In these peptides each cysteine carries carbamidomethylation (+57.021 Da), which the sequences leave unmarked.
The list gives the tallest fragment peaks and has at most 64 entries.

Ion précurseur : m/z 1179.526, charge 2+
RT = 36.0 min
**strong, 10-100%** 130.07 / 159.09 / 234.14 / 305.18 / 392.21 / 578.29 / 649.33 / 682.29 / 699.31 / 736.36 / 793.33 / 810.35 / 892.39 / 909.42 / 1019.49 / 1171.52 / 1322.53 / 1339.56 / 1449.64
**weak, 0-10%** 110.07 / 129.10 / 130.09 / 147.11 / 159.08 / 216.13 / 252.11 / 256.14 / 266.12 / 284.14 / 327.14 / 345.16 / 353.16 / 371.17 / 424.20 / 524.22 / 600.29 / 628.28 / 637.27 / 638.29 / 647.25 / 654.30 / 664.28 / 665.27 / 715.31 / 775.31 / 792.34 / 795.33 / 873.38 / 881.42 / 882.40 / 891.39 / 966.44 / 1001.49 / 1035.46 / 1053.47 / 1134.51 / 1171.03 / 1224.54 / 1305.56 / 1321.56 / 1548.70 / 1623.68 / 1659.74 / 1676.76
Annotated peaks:
147.11 → y1
234.14 → y2
305.18 → y3
392.21 → y4
578.29 → y5
649.33 → y6
736.36 → y7
1019.49 → y9
1134.51 → y10
1449.64 → y14
1548.70 → y15
1676.76 → y16
159.08 → b2
682.29 → b7
810.35 → b8
909.42 → b9
966.44 → b10
1053.47 → b11
1224.54 → b13
1339.56 → b14
129.10 → y1-18
130.09 → y1-17
216.13 → y2-18
1001.49 → y9-18
1659.74 → y16-17
664.28 → b7-18
665.27 → b7-17
792.34 → b8-18
793.33 → b8-17
892.39 → b9-17
1035.46 → b11-18
1321.56 → b14-18
1322.53 → b14-17
654.30 → a7
881.42 → a9
1171.03 → parent-17^2
252.11 → int NH
256.14 → int PW-28
266.12 → int HQ
284.14 → int PW
327.14 → int WSA-18
345.16 → int WSA
353.16 → int PWS-18
371.17 → int PWS
628.28 → int PWSAW
110.07 → Imm-H
159.09 → Imm-W
1171.52 → parent-17^2+i
Top hit: SAASNNHQVGSGNDPWSAWSASK (99%)
Calculated monoisotopic mass: 2357.0421 Da
Matched intensity: 87%
Cleavages seen: 15 of 22
Protein: Sorting nexin-9 (SNX9, Q9Y5X1)
Position in protein: 93-115
Species: Homo sapiens
Neutral mass: 2357.037 Da
Order not fixed by the main ion series: S1-A2, A3-H7, G12-N13, P15-W16

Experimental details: The biological material was derived from Homo sapiens. Fragmentation method: HCD.